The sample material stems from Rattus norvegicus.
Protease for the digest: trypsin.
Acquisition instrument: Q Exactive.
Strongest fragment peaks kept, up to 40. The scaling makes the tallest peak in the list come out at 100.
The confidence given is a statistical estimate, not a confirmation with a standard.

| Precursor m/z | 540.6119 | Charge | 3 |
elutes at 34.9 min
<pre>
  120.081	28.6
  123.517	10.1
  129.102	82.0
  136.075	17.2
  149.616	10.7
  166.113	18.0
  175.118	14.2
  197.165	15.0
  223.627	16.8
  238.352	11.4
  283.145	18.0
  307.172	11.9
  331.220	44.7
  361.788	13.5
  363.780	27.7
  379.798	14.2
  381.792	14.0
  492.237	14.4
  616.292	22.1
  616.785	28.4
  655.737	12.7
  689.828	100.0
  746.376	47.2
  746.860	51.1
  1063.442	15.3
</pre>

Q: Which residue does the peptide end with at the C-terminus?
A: Arginine, written R.

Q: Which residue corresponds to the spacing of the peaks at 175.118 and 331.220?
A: The interval measures 156.102 and matches arginine (R), residue mass 156.101.

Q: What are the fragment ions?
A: 175.118 -> y1 +R | 331.220 -> y2 +R | 166.113 -> y2^2 | 223.627 -> y3^2 +D | 616.292 -> y10^2 | 689.828 -> y11^2 +F | 746.376 -> y12^2 +L | 120.081 -> imm(F) | 136.075 -> imm(Y)

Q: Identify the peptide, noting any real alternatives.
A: {"KLFYSTFATDDRR": 0.99}

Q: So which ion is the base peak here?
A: m/z 689.828 is identified as y11^2, representing the last 11 residues (FYSTFATDDRR), charge 2+.

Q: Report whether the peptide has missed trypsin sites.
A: No cut occurred after K1 and R12, so the count is 2.

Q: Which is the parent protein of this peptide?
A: Enoyl-CoA hydratase, mitochondrial (Echs1, P14604), residues 261 to 273.

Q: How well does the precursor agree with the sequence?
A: Taking 540.6107 as the calculated m/z, the error equals +2.2 ppm.